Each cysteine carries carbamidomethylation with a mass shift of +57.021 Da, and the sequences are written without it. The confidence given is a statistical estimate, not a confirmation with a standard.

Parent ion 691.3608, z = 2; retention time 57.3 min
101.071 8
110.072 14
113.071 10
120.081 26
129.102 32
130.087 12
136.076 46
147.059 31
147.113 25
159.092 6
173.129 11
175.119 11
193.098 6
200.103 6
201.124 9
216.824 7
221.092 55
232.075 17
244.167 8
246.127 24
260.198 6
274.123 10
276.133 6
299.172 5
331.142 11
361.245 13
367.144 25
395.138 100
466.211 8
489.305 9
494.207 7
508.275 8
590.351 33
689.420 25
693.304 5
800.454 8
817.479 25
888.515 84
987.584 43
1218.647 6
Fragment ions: no assignments
Proposed sequence: unidentified

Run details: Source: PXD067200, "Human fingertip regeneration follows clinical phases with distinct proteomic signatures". Sample: Homo sapiens. Conditions of this sample: material: wound fluid; clinical group: fingertip amputation wound; treatment: silicone finger cap. Proteins were proteolysed with trypsin. Note that the instrument was Q Exactive HF.